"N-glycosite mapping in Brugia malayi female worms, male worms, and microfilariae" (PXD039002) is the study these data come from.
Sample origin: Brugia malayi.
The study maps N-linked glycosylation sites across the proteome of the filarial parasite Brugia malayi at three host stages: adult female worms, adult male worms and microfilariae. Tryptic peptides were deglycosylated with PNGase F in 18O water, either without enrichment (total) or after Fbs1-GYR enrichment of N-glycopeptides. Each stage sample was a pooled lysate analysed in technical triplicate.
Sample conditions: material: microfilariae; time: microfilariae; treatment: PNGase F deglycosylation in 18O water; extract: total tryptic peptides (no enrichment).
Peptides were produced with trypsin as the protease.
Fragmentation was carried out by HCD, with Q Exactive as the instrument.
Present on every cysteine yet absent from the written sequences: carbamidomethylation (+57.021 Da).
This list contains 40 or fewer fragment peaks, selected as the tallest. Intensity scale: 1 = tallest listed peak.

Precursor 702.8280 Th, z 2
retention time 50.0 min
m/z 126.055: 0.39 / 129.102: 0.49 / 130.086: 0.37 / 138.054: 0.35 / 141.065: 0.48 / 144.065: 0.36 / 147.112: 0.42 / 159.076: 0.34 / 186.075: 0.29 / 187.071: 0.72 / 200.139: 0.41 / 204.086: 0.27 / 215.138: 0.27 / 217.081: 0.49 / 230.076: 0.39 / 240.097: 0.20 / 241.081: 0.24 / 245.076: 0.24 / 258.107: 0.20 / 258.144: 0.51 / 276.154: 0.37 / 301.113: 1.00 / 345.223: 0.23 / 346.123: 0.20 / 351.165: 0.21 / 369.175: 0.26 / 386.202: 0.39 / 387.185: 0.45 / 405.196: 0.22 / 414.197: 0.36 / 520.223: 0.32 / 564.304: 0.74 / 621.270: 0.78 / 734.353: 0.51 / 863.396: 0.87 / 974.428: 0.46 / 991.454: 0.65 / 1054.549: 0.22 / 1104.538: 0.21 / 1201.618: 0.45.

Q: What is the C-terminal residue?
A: K, lysine.

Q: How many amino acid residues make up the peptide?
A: 12 residues.

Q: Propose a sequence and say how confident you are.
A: ADNLQEITDEEK, 0.99

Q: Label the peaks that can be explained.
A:
| m/z | ion |
|---|---|
| 301.11 | b3+ |
| 863.40 | y7+ |
| 621.27 | y5+ |
| 187.07 | b2+ |
| 991.45 | y8+ |
| 734.35 | y6+ |
| 258.14 | y2-H2O+ |
| 129.10 | y1-H2O+ |
| 217.08 | int TD |
| 974.43 | y8-NH3+ |
| 387.19 | y3-H2O+ |
| 147.11 | y1+ |
| 230.08 | int DN |
| 386.20 | a4+ |
| 276.15 | y2+ |
| 130.09 | y1-NH3+ |
| 414.20 | b4+ |
| 159.08 | a2+ |
| 520.22 | y4+ |
| 215.14 | int IT |
| 245.08 | int DE |
| 405.20 | y3+ |
| 1104.54 | y9+ |
| 258.11 | int QE |
| 240.10 | int QE-H2O |
| 346.12 | int TDE |